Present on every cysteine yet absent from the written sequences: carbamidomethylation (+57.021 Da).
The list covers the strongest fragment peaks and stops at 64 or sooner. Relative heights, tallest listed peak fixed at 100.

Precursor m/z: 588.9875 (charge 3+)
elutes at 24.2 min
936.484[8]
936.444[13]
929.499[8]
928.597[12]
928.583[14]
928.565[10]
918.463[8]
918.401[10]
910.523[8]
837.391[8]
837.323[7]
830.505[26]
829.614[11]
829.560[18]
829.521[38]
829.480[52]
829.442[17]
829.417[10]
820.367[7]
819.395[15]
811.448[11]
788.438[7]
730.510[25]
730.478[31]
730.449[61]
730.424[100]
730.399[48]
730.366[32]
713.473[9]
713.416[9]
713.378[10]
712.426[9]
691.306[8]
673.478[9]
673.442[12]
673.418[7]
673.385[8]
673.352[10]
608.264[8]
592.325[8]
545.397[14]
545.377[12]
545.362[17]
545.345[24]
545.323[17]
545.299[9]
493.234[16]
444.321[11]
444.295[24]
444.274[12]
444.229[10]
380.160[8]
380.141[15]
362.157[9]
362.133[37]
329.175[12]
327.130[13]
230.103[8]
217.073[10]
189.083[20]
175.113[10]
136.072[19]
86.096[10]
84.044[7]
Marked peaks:
- 84.044: immonium Q-NH3
- 86.096: immonium L/I
- 175.113: y1
- 189.083: a2
- 362.133: b3-H2O
- 380.141: b3
- 444.295: y4
- 493.234: b4
- 545.345: y5
- 608.264: b5
- 673.385: y6
- 691.306: b6-H2O
- 712.426: y7-H2O
- 713.378: y7-NH3
- 730.424: y7
- 820.367: b7-NH3
- 829.480: y8
- 837.391: b7
- 910.523: y9-H2O
- 918.401: b8-H2O
- 928.565: y9
- 936.444: b8
Possible identities:
* DTYLDTQVVGQTGVIR [0.99]
PTMs: none
Chemical formula: C76H125N21O27
Monoisotopic mass: 1763.9054 Da
Mass error: +20.0 ppm
Intensity explained: 39%
Observed mass: 1763.941 Da

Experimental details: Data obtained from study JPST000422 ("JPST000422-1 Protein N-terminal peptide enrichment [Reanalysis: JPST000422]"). Experimental condition: run type: fraction series; organism: Homo sapiens; strain: HEK293T; material: cells; extract: TrypN digest, SCX salt gradient fractionation; fraction: SCX fraction 16. The peptides come from proteins digested with trypsin. Measurements were performed with Orbitrap Fusion Lumos as the instrument.